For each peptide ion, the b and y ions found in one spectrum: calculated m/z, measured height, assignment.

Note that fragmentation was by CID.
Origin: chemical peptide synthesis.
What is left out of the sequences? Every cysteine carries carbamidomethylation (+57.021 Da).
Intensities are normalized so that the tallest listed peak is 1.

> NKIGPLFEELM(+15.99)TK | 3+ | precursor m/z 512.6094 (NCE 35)
#1 [147.113]=0.02 y1
#2 [178.618]=0.01 b3++
#3 [198.102]=0.03 y3++
#4 [207.129]=0.01 b4++
#5 [243.145]=0.32 b2
#6 [248.160]=0.27 y2
#7 [254.644]=0.02 y4++
#8 [255.655]=0.02 b5++
#9 [312.197]=0.13 b6++
#10 [319.165]=0.04 y5++
#11 [356.229]=0.39 b3
#12 [383.686]=0.32 y6++
#13 [385.732]=0.65 b7++
#14 [395.196]=0.50 y3
#15 [413.251]=0.21 b4
#16 [450.253]=0.65 b8++
#17 [457.220]=0.77 y7++
#18 [508.280]=0.10 y4
#19 [562.289]=0.35 y9++
#20 [571.316]=0.36 b10++
#21 [590.800]=0.46 y10++
#22 [623.388]=0.83 b6
#23 [637.323]=1.00 y5
#24 [644.834]=0.34 b11++
#25 [647.342]=0.87 y11++
#26 [695.358]=0.20 b12++
#27 [711.389]=0.09 y12++
#28 [766.365]=0.95 y6
#29 [770.456]=0.51 b7
#30 [899.499]=0.09 b8
#31 [913.434]=0.17 y7
#32 [1026.518]=0.01 y8
#33 [1028.541]=0.01 b9
#34 [1123.570]=0.01 y9
#35 [1141.625]=0.01 b10

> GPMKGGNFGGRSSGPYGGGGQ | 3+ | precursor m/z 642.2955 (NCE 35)
#1 [204.098]=0.04 y2
#2 [261.119]=0.04 y3
#3 [286.122]=0.01 b3
#4 [318.141]=0.05 y4
#5 [321.655]=0.01 b7++
#6 [375.162]=0.20 y5
#7 [395.189]=0.01 b8++
#8 [414.217]=0.01 b4
#9 [423.700]=0.01 b9++
#10 [471.238]=0.01 b5
#11 [511.736]=0.01 y11++
#12 [528.260]=0.01 b6
#13 [530.261]=0.09 b11++
#14 [538.226]=0.02 y6
#15 [540.247]=0.02 y12++
#16 [568.758]=0.06 y13++
#17 [573.777]=0.09 b12++
#18 [617.293]=0.23 b13++
#19 [635.278]=0.06 y7
#20 [642.292]=0.01 y14++
#21 [642.303]=0.01 b7
#22 [645.804]=0.01 b14++
#23 [692.300]=0.09 y8
#24 [694.330]=0.04 b15++
#25 [699.313]=0.01 y15++
#26 [727.824]=0.01 y16++
#27 [756.335]=0.02 y17++
#28 [775.862]=0.59 b16++
#29 [779.332]=0.05 y9
#30 [789.371]=0.02 b8
#31 [804.373]=0.49 b17++
#32 [820.382]=0.03 y18++
#33 [832.884]=0.46 b18++
#34 [846.393]=0.01 b9
#35 [861.394]=0.69 b19++
#36 [866.364]=0.04 y10
#37 [885.902]=0.02 y19++
#38 [889.905]=1.00 b20++
#39 [903.414]=0.01 b10
#40 [934.429]=0.01 y20++
#41 [1022.465]=0.01 y11
#42 [1079.486]=0.01 y12
#43 [1136.508]=0.01 y13
#44 [1233.579]=0.01 b13

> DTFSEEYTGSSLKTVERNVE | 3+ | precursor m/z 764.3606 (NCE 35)
#1 [217.082]=0.01 b2
#2 [247.129]=0.01 y2
#3 [259.140]=0.01 y4++
#4 [361.172]=0.01 y3
#5 [364.150]=0.04 b3
#6 [373.196]=0.01 y6++
#7 [451.182]=0.03 b4
#8 [517.273]=0.03 y4
#9 [544.309]=0.04 y9++
#10 [580.225]=0.03 b5
#11 [587.825]=0.04 y10++
#12 [631.341]=0.04 y11++
#13 [646.315]=0.12 y5
#14 [659.852]=0.11 y12++
#15 [709.268]=0.14 b6
#16 [710.376]=0.23 y13++
#17 [723.325]=0.04 b13++
#18 [745.384]=0.10 y6
#19 [773.849]=0.02 b14++
#20 [791.907]=0.32 y14++
#21 [823.383]=0.04 b15++
#22 [846.432]=0.07 y7
#23 [856.429]=0.43 y15++
#24 [872.331]=0.04 b7
#25 [887.905]=0.02 b16++
#26 [920.950]=0.40 y16++
#27 [964.466]=1.00 y17++
#28 [973.379]=0.04 b8
#29 [974.527]=0.05 y8
#30 [1022.977]=0.03 b18++
#31 [1030.400]=0.04 b9
#32 [1038.000]=0.73 y18++
#33 [1072.511]=0.15 b19++
#34 [1087.611]=0.01 y9
#35 [1088.524]=0.01 y19++
#36 [1117.432]=0.01 b10
#37 [1174.643]=0.01 y10
#38 [1204.464]=0.01 b11
#39 [1261.675]=0.01 y11
#40 [1317.548]=0.01 b12
#41 [1318.696]=0.01 y12
#42 [1445.643]=0.01 b13
#43 [1546.691]=0.01 b14
#44 [1645.759]=0.01 b15

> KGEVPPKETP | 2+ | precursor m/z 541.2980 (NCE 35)
#1 [186.124]=0.03 b2
#2 [217.118]=0.13 y2
#3 [256.147]=0.01 b5++
#4 [286.158]=0.02 y5++
#5 [304.674]=0.01 b6++
#6 [315.166]=0.04 b3
#7 [334.684]=0.01 y6++
#8 [346.161]=0.01 y3
#9 [368.721]=0.03 b7++
#10 [384.219]=0.01 y7++
#11 [414.235]=1.00 b4
#12 [433.243]=0.05 b8++
#13 [448.740]=0.02 y8++
#14 [477.251]=0.03 y9++
#15 [483.766]=0.69 b9++
#16 [511.287]=0.15 b5
#17 [571.309]=0.06 y5
#18 [608.340]=0.05 b6
#19 [668.361]=0.73 y6
#20 [736.435]=0.19 b7
#21 [767.430]=0.07 y7
#22 [865.478]=0.16 b8
#23 [896.472]=0.03 y8
#24 [953.494]=0.21 y9
#25 [966.525]=0.40 b9